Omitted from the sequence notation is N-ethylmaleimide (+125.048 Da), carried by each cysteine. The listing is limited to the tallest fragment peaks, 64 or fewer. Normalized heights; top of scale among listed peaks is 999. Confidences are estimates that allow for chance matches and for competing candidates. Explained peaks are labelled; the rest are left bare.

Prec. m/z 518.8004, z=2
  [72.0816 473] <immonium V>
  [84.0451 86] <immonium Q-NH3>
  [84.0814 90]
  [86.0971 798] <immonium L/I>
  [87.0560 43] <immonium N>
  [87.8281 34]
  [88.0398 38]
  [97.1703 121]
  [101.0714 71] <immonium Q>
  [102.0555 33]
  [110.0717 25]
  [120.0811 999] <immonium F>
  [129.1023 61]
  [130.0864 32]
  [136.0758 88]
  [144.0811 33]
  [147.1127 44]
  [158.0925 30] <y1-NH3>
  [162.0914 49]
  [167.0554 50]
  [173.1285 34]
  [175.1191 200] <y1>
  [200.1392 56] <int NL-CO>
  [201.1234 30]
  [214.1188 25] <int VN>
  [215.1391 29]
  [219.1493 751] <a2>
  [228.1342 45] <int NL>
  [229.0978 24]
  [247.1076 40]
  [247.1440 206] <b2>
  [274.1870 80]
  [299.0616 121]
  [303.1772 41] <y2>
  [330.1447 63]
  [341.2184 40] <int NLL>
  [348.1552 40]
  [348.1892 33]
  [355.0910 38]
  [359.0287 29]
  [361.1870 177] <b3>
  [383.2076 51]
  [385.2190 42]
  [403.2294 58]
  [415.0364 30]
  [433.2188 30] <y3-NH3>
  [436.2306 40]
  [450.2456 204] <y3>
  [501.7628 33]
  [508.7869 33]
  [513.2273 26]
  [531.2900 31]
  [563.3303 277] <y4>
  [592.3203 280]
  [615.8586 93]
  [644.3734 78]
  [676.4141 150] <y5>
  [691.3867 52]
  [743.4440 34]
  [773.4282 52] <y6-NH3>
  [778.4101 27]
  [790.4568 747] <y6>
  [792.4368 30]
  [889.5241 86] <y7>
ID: FVNLLFQR, 0.99
Formula: C50H77N13O11
Calculated monoisotopic mass: 1035.5866 Da
Intensity explained: 72%
Bonds covered: 7 of 7
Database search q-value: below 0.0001
Order taken from the database: none

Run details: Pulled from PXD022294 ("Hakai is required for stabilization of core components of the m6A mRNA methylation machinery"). Sample organism: Drosophila melanogaster. Sample details: strain: S2R+; material: cells; genotype: control knockdown (lacZ dsRNA). The digestion used trypsin. Spectra from Q Exactive Plus, fragmentation method HCD.